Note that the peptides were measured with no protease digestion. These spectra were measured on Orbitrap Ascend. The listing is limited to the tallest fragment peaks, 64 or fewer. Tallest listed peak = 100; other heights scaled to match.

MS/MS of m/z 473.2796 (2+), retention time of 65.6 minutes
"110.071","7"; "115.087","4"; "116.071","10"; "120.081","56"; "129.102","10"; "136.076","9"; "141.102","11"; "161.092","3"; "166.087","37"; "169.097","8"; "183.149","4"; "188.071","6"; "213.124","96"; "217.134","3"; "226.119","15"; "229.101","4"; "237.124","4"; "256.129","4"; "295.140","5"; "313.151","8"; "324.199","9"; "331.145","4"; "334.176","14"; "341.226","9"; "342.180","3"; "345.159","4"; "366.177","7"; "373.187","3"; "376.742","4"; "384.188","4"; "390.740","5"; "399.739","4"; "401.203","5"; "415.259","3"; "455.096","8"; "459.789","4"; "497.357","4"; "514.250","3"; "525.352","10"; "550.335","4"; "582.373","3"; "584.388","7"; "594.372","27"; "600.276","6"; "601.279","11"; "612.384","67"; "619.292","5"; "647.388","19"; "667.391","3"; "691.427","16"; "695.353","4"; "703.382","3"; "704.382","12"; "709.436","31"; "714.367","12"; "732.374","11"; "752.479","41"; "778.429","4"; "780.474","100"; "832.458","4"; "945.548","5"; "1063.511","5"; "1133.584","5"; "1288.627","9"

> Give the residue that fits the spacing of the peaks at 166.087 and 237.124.
A gap of 71.037 fits alanine (A), residue mass 71.037.

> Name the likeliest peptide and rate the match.
1. LARALSPAF [confident]

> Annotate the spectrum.
ion	m/z
immonium F	120.08
int PA-28	141.10
y1	166.09
int PA	169.10
y2	237.12
int SPA	256.13
y3	334.18
b3	341.23
b8^2	390.74
a5	497.36
b5	525.35
a6	584.39
b6-18	594.37
b6	612.38
b7-18	691.43
b7	709.44
a8	752.48
b8	780.47
parent	945.55

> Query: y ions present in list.
y1, y2 and y3.

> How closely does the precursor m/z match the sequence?
m/z (calc) = 473.2795; error = +0.3 ppm.